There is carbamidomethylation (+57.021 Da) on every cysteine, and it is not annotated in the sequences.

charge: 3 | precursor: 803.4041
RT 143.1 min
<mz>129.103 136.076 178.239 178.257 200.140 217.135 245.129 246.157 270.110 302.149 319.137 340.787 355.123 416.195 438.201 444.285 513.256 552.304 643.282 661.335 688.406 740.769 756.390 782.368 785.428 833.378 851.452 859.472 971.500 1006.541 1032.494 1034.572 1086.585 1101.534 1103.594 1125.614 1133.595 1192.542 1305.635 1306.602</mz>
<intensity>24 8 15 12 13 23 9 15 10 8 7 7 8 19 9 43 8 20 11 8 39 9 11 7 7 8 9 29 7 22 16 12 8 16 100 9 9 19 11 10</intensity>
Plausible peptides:
1) AKPGDSVTFECLPFGNPFPSIK - 0.90
Calculated mass: 2407.1882 Da
Precursor mass error: +0.9 ppm
Share of listed intensity explained: 67%
Bond coverage: 9 of 21
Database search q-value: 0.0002
Protein's organism: Caenorhabditis elegans
Precursor neutral mass: 2407.190 Da
Order not shown by the fragments: A1-K2, P3-T8, F9-E10, G15-N16, P17-F18, P19-K22
Ions assigned: 129.10 [y1-H2O] | 200.14 [b2] | 217.14 [int. PF-CO] | 245.13 [int. PF] | 270.11 [int. PGD] | 302.15 [int. PFG] | 416.20 [int. PFGN] | 444.29 [y4] | 552.30 [y10(2+)] | 688.41 [y6] | 756.39 [b8] | 785.43 [y7-NH3] | 859.47 [y8] | 1006.54 [y9] | 1032.49 [b10] | 1103.59 [y10] | 1192.54 [b11] | 1305.64 [b12]

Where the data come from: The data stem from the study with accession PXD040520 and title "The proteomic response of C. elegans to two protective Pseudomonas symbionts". The biological material was derived from Caenorhabditis elegans. The sample: material: whole body; genotype: wild type; treatment: Pseudomonas lurida MYb11; time: 12 h post L4 (young adult); medium: peptone-free medium plates. Proteins were cut into peptides with trypsin. Fragmentation was carried out by HCD, with Orbitrap Fusion Lumos as the instrument.